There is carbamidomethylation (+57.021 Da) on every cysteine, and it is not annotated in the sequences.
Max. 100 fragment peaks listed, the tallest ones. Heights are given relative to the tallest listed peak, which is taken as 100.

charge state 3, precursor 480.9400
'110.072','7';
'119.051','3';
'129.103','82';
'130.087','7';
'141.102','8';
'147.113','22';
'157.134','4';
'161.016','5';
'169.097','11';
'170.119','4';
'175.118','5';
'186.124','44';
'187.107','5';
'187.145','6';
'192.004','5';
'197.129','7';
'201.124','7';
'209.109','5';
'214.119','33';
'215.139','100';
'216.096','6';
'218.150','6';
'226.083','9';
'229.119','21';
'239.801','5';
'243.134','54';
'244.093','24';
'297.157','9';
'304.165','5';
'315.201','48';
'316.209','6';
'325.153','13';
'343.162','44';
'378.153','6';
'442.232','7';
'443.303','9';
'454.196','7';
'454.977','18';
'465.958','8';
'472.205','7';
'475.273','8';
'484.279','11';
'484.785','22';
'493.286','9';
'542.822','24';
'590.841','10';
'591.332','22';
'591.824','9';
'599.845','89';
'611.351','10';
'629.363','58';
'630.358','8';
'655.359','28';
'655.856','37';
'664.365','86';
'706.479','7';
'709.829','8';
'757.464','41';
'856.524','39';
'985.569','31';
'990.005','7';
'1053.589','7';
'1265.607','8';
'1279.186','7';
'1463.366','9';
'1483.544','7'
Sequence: LENVEVKGEKPAK
Match probability: 99%
Calculated monoisotopic mass: 1439.7984 Da
Matched intensity: 82%
Bond coverage: 11 of 12
From protein: Peptidyl-prolyl cis-trans isomerase D (PPID, Q08752)
Observed mass: 1439.798 Da
Order taken from the database: G8-E9
What each peak is: 129.103 = y1-18, 130.087 = y1-17, 141.102 = internal PA-28, 147.113 = y1, 169.097 = internal PA, 186.124 = internal KG, 201.124 = y2-17, 214.119 = internal NV, 215.139 = a2, 218.150 = y2, 226.083 = internal EN-18, 229.119 = internal VE, 243.134 = b2, 244.093 = internal EN, 315.201 = y3, 325.153 = internal ENV-18, 343.162 = internal ENV, 442.232 = internal NVEV, 443.303 = y4, 472.205 = internal ENVE, 484.279 = y9-18^2, 493.286 = y9^2, 542.822 = y10^2, 590.841 = y11-18^2, 591.332 = y11-17^2, 599.845 = y11^2, 611.351 = y6-18, 629.363 = y6, 655.359 = y12-18^2, 655.856 = y12-17^2, 664.365 = y12^2, 757.464 = y7, 856.524 = y8, 985.569 = y9

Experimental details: Source species: Homo sapiens. Fragment ions were generated by HCD.